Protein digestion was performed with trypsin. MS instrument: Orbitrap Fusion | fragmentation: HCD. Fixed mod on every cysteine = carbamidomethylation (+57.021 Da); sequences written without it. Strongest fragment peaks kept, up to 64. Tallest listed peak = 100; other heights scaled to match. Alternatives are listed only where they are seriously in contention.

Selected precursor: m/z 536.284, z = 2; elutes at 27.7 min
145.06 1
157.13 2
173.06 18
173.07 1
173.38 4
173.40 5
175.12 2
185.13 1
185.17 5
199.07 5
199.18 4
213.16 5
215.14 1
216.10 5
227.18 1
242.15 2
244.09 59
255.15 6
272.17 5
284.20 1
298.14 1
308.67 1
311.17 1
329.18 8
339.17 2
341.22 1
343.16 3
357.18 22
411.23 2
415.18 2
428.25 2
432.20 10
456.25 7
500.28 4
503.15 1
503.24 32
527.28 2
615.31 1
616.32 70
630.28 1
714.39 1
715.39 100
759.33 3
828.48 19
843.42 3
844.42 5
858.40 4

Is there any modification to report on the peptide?
No modification to report.

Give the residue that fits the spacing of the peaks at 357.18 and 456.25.
The residue mass of valine (V) is 99.07, which matches the gap of 99.07.

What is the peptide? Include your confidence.
DGAIVLACPR
Confidence in the match: 99%

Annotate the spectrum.
175.12  y1+
272.17  y2+
432.20  y3+
503.24  y4+
616.32  y5+
308.67  y5++
715.39  y6+
828.48  y7+
173.06  b2+
244.09  b3+
357.18  b4+
456.25  b5+
255.15  y2-NH3+
415.18  y3-NH3+
339.17  b4-H2O+
145.06  a2+
216.10  a3+
329.18  a4+
428.25  a5+
527.28  precursor-H2O++
157.13  internal-AI-CO
185.13  internal-AI
185.17  internal-IV-CO
213.16  internal-IV
242.15  internal-GAI
284.20  internal-AIV
341.22  internal-GAIV

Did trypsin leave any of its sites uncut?
It has none.